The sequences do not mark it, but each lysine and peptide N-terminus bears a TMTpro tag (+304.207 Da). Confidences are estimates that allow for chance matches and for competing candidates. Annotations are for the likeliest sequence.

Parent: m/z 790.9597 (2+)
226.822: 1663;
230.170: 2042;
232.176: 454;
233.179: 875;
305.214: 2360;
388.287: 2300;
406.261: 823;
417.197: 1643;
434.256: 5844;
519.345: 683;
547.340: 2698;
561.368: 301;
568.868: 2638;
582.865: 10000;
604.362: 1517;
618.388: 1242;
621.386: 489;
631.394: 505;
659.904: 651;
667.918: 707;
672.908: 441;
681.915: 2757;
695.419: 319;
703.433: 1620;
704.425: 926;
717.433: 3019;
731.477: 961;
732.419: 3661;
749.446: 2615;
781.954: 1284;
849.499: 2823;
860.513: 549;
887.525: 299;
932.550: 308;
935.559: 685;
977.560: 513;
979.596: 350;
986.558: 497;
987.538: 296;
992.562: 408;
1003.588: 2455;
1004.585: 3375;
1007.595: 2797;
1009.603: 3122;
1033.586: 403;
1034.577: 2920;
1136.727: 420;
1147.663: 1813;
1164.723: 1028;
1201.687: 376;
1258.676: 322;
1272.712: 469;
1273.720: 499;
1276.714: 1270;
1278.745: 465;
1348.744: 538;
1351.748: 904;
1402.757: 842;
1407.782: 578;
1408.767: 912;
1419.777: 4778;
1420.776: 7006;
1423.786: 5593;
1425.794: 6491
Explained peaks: {"305.214": "cleaved tag", "406.261": "a1", "417.197": "y4", "434.256": "b1", "519.345": "a2", "547.340": "b2", "582.865": "b5^2", "604.362": "b3", "618.388": "GQK internal", "631.394": "b6^2", "672.908": "b7-H2O^2", "681.915": "b7^2", "704.425": "a4", "717.433": "b8^2", "731.477": "IGQK internal", "732.419": "b4", "781.954": "prec-H2O^2", "849.499": "y5", "977.560": "y6", "1034.577": "y7", "1136.727": "a5", "1147.663": "y8", "1164.723": "b5"}
Shortlist:
1. EIGQKPTAE, very strong
Theoretical neutral mass: 1579.9067 Da
Mass error: -1.2 ppm
Matched intensity: 44%
Bond coverage: 8 of 8
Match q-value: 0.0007
Measured neutral mass: 1579.905 Da
Order not shown by the fragments: none

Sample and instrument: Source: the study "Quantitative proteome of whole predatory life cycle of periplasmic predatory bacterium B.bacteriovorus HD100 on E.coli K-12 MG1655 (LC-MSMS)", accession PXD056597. The sample material stems from Bdellovibrio bacteriovorus HD100. Experimental condition: strain: HD100 and K-12 MG1655; material: cell pellet; genotype: wild type; medium: Ca/HEPES buffer. Proteolysis: trypsin. Spectrometer: Orbitrap Fusion Lumos.